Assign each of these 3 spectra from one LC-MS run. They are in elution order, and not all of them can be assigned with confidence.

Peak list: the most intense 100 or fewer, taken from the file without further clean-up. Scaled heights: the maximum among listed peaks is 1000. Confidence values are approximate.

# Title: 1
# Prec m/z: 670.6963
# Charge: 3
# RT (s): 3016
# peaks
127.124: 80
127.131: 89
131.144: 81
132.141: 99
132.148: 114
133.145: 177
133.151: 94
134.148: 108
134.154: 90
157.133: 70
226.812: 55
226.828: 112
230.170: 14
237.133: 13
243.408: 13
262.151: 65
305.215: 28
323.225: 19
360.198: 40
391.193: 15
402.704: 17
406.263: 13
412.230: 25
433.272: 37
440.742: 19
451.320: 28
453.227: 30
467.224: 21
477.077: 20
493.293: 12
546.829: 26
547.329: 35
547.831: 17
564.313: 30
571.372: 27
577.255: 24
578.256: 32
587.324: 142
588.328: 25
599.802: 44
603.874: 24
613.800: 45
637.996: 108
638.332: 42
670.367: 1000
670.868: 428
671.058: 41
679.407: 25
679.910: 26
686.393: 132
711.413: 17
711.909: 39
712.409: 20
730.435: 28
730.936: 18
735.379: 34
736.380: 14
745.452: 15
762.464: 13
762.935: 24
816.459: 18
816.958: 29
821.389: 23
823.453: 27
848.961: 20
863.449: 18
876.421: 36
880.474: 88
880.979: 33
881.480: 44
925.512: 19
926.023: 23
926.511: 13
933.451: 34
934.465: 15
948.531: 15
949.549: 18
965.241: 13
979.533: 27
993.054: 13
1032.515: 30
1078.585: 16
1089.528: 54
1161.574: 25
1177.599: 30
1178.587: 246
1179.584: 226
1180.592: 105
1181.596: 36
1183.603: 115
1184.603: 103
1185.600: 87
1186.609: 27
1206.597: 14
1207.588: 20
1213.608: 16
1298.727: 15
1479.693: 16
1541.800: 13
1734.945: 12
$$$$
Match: unidentified

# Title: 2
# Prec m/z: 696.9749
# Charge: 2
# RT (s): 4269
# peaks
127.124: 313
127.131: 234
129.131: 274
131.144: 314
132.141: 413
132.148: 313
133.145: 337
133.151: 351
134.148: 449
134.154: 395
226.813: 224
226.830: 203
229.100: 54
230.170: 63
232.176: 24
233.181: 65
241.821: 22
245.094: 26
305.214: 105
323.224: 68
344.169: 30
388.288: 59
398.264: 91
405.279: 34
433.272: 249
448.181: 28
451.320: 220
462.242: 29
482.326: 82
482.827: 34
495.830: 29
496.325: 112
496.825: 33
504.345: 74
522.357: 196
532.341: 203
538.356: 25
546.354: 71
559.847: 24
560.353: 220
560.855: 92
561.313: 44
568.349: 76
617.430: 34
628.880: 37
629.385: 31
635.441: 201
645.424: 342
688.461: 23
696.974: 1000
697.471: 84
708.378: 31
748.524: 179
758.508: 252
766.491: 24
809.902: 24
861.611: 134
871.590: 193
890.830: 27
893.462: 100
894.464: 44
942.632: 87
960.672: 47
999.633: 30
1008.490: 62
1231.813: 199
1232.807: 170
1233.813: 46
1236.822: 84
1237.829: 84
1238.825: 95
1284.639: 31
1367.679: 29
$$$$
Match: (tmtpro)-QVIILAK(tmtpro)
Confidence: high, 95%
Alternative assignments: -
Share of listed intensity explained: 70%
Peaks accounted for: 127.124 [reporter ion], 127.131 [reporter ion], 129.131 [reporter ion], 131.144 [reporter ion], 132.141 [reporter ion], 132.148 [reporter ion], 133.145 [reporter ion], 133.151 [reporter ion], 134.148 [reporter ion], 134.154 [reporter ion], 305.214 [cleaved tag], 405.279 [a1], 433.272 [b1], 451.320 [y1], 504.345 [a2], 522.357 [y2], 532.341 [b2], 617.430 [a3], 635.441 [y3], 645.424 [b3], 688.461 [precursor-NH3^2+], 696.974 [precursor^2+], 697.471 [precursor^2+ isotope], 748.524 [y4], 758.508 [b4], 861.611 [y5], 871.590 [b5], 942.632 [b6], 960.672 [y6]

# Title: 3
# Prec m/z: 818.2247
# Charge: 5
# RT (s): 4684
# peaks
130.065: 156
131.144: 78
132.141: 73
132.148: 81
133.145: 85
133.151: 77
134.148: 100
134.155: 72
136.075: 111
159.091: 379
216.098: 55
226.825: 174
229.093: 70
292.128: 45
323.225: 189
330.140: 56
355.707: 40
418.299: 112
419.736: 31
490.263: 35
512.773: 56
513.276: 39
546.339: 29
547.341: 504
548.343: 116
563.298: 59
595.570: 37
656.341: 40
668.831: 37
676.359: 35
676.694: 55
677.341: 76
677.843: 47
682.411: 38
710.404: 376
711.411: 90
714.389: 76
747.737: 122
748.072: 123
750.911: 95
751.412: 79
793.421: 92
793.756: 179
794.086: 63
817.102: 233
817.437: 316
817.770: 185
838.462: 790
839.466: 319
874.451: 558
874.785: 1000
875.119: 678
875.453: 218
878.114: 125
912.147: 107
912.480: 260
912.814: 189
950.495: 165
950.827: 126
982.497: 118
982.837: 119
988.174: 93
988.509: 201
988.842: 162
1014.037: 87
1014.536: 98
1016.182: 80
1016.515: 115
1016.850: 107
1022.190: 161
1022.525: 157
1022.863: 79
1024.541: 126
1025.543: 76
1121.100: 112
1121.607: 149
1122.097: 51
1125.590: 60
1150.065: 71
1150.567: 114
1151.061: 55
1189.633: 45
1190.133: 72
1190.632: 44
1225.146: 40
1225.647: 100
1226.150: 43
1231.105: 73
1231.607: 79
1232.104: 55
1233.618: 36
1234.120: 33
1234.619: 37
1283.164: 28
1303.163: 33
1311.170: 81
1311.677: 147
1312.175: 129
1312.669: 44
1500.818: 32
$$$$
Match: none found

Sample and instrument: Material from Bdellovibrio bacteriovorus HD100 was analysed. The sample: strain: HD100 and K-12 MG1655; material: cell pellet; genotype: wild type; medium: Ca/HEPES buffer. The proteins were cleaved with trypsin. Acquisition instrument: Orbitrap Fusion Lumos.